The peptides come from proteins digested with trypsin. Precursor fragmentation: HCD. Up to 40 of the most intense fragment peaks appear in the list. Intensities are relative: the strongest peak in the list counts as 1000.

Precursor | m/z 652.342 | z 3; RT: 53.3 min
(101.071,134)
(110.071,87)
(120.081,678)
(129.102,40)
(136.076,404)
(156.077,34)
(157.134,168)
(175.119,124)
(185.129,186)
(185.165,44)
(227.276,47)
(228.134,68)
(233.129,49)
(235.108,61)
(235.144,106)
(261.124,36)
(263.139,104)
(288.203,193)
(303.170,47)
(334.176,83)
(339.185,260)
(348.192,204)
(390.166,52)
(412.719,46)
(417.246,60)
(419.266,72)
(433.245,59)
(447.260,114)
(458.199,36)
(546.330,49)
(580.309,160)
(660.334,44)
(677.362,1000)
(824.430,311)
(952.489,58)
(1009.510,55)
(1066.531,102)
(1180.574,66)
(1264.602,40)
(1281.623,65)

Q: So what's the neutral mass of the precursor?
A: Take the m/z, subtract 1.00728, multiply what remains by 3, and you get 1954.004 Da.

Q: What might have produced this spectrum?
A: IAYVVQTNGGQFPYELR (0.99)

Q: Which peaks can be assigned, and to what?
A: y5 677.36, imm F 120.08, imm Y 136.08, y6 824.43, y5 2+ 339.19, b3 348.19, y2 288.20, b2 185.13, a2 157.13, y4 580.31, imm Q 101.07, y1 175.12, b4 447.26, int(YV-CO) 235.14, int(YV) 263.14, y9 1066.53, int(AYV) 334.18, a4 419.27, int(VQ) 228.13, y10 1180.57, y11 1281.62, int(AY) 235.11, y3 417.25, int(AYVV) 433.25, y7 952.49, y8 1009.51, int(PYE) 390.17, b5 546.33, int(PY-CO) 233.13, y6 2+ 412.72, y5-NH3 660.33, y11-NH3 1264.60, int(PY) 261.12

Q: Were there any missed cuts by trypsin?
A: It has none.

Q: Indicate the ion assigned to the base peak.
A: The m/z 677.362 peak is y5, meaning the last 5 residues (PYELR), charge 1+.

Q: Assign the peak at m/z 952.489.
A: m/z 952.489 is y7: the last 7 residues (QFPYELR), charge 1+.